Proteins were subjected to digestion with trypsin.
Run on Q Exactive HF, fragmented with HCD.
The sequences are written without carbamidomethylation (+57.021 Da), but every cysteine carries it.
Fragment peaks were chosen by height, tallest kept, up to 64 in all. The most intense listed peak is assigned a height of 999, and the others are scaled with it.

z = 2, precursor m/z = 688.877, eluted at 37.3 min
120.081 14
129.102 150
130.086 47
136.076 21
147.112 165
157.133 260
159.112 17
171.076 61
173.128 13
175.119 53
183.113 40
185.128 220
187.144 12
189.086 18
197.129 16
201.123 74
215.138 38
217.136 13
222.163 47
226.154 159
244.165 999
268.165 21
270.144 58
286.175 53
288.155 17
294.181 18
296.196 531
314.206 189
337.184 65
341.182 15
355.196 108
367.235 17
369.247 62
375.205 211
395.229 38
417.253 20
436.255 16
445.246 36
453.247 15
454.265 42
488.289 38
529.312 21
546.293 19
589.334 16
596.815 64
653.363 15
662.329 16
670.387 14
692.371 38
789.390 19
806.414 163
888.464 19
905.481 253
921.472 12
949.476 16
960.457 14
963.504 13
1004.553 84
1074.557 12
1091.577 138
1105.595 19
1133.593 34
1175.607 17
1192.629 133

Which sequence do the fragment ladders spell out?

Converting the precursor at m/z 688.877 (2+) to neutral mass gives 1375.739 Da.

y series, C-terminal end first, starting from the mass of water plus a proton (19.018):
y1 147.112: +128.094 = K
y2 244.165: +97.053 = P
y4 529.312: +285.147 = perhaps E + R, or V + W (order unknown)
y5 692.371: +163.059 = Y
y6 806.414: +114.043 = N
y7 905.481: +99.067 = V
y 1091.577: +186.096 = perhaps W, or S + V (order unknown)
y 1192.629: +101.052 = T
How far from the last y ion to MH+? 184.12 = perhaps A + L/I (order unknown)

b ladder as read from the N-terminus, with a proton (1.007) as the base:
b2 185.128: +184.121 = perhaps A + L/I (order unknown)
b3 286.175: +101.047 = T
b 1004.553: +718.378 = a gap, not read here
b 1133.593: +129.040 = E
Mass difference, last b ion to MH+ minus H2O: 225.14 = perhaps K + P (order unknown)

b 1004.553 plus y 529.312 differs from the neutral mass plus two protons by 156.11 = R

Partial sequence: (184.121 Da)T(186.096 Da)VNYREPK.

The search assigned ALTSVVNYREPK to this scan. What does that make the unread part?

AL weighs 184.121, for the gap of 184.121.
SV weighs 186.100, for the gap of 186.096.
The whole peptide comes to 1375.746 Da, against 1375.739 measured.

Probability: 99%
Explained peaks: {"244.165": "y2", "157.133": "a2", "905.481": "y7", "185.128": "b2", "147.112": "y1", "806.414": "y6", "226.154": "y2-H2O", "129.102": "y1-H2O", "1091.577": "y9", "1192.629": "y10", "355.196": "b4-H2O", "1004.553": "b9", "596.815": "y10++", "171.076": "int. TS-H2O", "270.144": "int. TSV-H2O", "286.175": "b3", "130.086": "y1-NH3", "454.265": "b5-H2O", "692.371": "y5", "215.138": "int. LT", "1133.593": "b10", "268.165": "b3-H2O", "136.076": "immonium Y", "529.312": "y4", "789.390": "y6-NH3", "546.293": "y9++", "1105.595": "a10", "189.086": "int. TS", "1175.607": "y10-NH3", "288.155": "int. TSV", "197.129": "int. LT-H2O", "453.247": "y7++", "653.363": "y11++", "187.144": "int. LT-CO", "1074.557": "y9-NH3"}